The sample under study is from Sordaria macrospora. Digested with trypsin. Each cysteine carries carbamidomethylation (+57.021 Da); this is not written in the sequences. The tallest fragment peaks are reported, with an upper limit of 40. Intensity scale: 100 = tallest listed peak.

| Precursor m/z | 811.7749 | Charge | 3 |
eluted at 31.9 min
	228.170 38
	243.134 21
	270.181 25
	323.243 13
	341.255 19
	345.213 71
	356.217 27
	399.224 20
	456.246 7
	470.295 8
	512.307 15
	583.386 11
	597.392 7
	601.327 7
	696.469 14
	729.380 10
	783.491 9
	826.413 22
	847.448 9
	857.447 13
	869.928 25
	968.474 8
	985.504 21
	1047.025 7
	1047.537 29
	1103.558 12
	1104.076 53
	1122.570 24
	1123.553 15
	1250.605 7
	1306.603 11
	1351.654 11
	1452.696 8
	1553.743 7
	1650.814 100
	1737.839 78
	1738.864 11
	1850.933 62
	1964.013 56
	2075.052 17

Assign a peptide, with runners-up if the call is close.
- VKLELLSPTTTQHQQQQQPTK	99%

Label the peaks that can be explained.
y3 +PTK: 345.213
y5 +QQ: 601.327
y6 +Q: 729.380
y7 +Q: 857.447
y8 +Q: 985.504
y9 +H: 1122.570
y10 +Q: 1250.605
y11 +T: 1351.654
y12 +T: 1452.696
y13 +T: 1553.743
y14 +P: 1650.814
y15 +S: 1737.839
y16 +L: 1850.933
y17 +L: 1964.013
y18++ +E: 1047.025
y19++ +L: 1103.558
b2 +VK: 228.170
b3 +L: 341.255
b4 +E: 470.295
b5 +L: 583.386
b6 +L: 696.469
b7 +S: 783.491
y4-NH3: 456.246
y8-NH3: 968.474
y18-H2O: 2075.052
b3-H2O: 323.243
internal LE: 243.134
internal LEL: 356.217
internal LSPT: 399.224